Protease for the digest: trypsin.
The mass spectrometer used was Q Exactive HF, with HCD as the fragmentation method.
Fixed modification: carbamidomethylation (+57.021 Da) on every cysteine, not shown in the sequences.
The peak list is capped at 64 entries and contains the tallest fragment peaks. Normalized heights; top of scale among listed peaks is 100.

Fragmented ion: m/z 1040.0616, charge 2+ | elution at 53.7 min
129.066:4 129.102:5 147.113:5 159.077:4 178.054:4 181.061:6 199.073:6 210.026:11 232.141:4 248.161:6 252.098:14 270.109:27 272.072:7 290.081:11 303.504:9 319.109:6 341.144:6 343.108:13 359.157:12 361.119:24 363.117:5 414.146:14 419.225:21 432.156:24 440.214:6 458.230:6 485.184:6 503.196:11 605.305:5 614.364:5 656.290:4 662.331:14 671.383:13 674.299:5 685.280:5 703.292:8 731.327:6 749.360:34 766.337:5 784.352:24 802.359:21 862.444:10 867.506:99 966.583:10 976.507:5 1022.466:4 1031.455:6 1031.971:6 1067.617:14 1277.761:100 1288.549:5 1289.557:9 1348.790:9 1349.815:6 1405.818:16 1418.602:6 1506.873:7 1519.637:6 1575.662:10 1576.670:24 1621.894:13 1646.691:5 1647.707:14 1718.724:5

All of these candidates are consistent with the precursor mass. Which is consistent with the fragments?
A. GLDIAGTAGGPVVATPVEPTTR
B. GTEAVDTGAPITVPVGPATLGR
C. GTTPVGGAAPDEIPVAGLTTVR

Candidate B: GTEAVDTGAPITVPVGPATLGR.

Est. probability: 0.99
Matched peaks: y2 = 232.141, y6 = 614.364, y7 = 671.383, y9 = 867.506, y10 = 966.583, y11 = 1067.617, y13 = 1277.761, y14 = 1348.790, y15 = 1405.818, y16 = 1506.873, y17 = 1621.894, b2 = 159.077, b4 = 359.157, b5 = 458.230, b7 = 674.299, b8 = 731.327, b9 = 802.359, b3-18 = 270.109, b4-18 = 341.144, b5-18 = 440.214, b7-18 = 656.290, b9-18 = 784.352, int. GA = 129.066